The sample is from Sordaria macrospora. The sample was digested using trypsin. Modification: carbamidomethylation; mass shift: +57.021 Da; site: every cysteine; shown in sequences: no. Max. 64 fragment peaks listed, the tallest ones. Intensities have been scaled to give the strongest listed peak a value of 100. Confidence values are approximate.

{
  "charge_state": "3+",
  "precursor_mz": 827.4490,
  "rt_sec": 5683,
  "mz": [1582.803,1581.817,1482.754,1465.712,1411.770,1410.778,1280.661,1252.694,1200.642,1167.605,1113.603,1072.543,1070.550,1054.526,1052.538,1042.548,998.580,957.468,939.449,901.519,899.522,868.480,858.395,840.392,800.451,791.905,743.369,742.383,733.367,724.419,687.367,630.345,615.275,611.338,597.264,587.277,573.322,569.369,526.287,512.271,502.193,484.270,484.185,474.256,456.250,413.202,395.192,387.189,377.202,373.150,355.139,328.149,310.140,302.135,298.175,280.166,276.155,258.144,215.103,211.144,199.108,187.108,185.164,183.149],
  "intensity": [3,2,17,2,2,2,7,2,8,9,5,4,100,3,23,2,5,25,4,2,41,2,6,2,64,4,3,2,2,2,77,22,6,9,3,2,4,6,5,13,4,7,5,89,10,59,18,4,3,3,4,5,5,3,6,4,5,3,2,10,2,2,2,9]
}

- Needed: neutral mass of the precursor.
  2479.325 Da, i.e. (m/z − 1.00728) × 3.

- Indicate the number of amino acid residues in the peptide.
  Residue count: 23.

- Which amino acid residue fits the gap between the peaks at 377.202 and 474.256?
  gap=97.054; residue=proline (P); residue mass=97.053

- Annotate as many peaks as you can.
  LP-CO internal at 183.149; DV-CO internal at 187.108; PT internal at 199.108; LP internal at 211.144; DV internal at 215.103; y2-H2O at 258.144; y2 at 276.155; PLS-H2O internal at 280.166; PLS internal at 298.175; SDV internal at 302.135; PTE-H2O internal at 310.140; PTE internal at 328.149; b3-H2O at 355.139; b3 at 373.150; y3 at 377.202; PLSD internal at 413.202; y4-H2O at 456.250; y4 at 474.256; b4-H2O at 484.185; b4 at 502.193; PLSDV internal at 512.271; y5 at 573.322; a5 at 587.277; b5-H2O at 597.264; PLSDVV internal at 611.338; b5 at 615.275; y6 at 630.345; y7 at 687.367; b13-NH3(2+) at 733.367; b6 at 743.369; y8 at 800.451; b7-H2O at 840.392; b7 at 858.395; y9 at 899.522; b8-H2O at 939.449; b8 at 957.468; y10 at 998.580; a9 at 1042.548; b9-H2O at 1052.538; b9 at 1070.550; y11 at 1113.603; b10 at 1167.605; y12 at 1200.642; y14 at 1410.778; y14 isotope at 1411.770; b13-NH3 at 1465.712; b13 at 1482.754; b14 at 1581.817

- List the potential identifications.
  EGWELKDVLPLSDVVIGGVPTEK 99%

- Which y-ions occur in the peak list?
  y2, y3, y4, y5, y6, y7, y8, y9, y10, y11, y12 and y14.

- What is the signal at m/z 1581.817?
  Ion: b14. m/z: 1581.817. Corresponds to the first 14 residues (EGWELKDVLPLSDV), charge 1+.